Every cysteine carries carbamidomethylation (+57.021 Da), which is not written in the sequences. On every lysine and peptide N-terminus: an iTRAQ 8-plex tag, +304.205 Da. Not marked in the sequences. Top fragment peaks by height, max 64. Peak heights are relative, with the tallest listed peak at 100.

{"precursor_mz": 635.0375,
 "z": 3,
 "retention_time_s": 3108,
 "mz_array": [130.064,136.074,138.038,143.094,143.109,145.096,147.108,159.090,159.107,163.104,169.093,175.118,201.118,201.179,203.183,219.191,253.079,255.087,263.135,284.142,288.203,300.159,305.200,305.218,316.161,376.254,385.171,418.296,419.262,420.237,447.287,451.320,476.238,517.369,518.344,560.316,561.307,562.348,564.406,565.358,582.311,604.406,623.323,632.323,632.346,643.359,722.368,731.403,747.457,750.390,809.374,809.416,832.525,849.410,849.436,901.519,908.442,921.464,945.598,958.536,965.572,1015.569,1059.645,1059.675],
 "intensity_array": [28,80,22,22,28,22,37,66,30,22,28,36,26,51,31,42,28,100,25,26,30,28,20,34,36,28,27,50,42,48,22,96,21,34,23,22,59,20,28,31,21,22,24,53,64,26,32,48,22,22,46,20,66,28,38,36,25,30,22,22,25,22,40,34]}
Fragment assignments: 175.12 [y1] | 288.20 [y2] | 418.30 [b1] | 517.37 [b2] | 561.31 [y5] | 604.41 [b3] | 632.35 [y6] | 731.40 [y7] | 832.53 [b5] | 901.52 [y9] | 945.60 [b6] | 958.54 [y10] | 1059.65 [b8]
Suggested sequence: LVSLDIGGLVAGSELR
Estimated confidence: 99%
Runners-up: nothing close
Calculated monoisotopic mass: 1902.1093 Da
Cleavages seen: 12 of 15
Residues whose order the peaks leave open: L4-D5, G12-E14

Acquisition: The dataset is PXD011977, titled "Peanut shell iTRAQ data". Source species: Arachis hypogaea. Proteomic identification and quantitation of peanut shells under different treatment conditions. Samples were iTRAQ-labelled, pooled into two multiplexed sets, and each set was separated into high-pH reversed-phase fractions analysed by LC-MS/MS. Conditions of this sample: run type: fraction series; material: shell; extract: high-pH reversed-phase peptide fraction; itraq channels: mixed treatment conditions. Digestion of the proteins employed trypsin. What were the spectra measured on? TripleTOF 5600.